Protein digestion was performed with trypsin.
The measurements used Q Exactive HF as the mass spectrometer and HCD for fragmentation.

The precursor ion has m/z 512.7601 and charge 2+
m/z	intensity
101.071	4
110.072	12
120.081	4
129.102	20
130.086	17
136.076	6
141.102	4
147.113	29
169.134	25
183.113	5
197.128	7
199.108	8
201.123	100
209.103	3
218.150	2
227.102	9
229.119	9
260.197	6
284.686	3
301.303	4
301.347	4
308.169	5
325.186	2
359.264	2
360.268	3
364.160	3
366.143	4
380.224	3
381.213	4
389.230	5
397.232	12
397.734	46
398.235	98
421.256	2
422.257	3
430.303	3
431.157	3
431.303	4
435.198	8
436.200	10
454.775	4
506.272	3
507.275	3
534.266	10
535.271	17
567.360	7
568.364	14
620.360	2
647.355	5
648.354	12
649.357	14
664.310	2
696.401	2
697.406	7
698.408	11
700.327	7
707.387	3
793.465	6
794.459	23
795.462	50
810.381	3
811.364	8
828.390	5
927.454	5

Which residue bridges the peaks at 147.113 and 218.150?
Difference 71.037, in line with alanine (A) (residue mass 71.037).

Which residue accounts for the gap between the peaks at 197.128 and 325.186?
Spacing 128.058 -> glutamine (Q), residue mass 128.059.

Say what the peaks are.
| m/z | ion |
|---|---|
| 101.071 | Q immonium |
| 120.081 | F immonium |
| 129.102 | y1-H2O |
| 130.086 | y1-NH3 |
| 136.076 | Y immonium |
| 147.113 | y1 |
| 169.134 | a2 |
| 197.128 | b2 |
| 201.123 | y2-NH3 |
| 218.150 | y2 |
| 325.186 | b3 |
| 381.213 | y3 |
| 700.327 | y6 |
| 810.381 | y7-H2O |
| 811.364 | y7-NH3 |
| 828.390 | y7 |
| 927.454 | y8 |

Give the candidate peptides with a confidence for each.
PVQGFDYAK [very strong]

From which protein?
RIKEN cDNA D430041D05 gene (D430041D05Rik, A0A2R8VKG2), residues 1477 to 1485 (not unique: other genes encoding it, 1).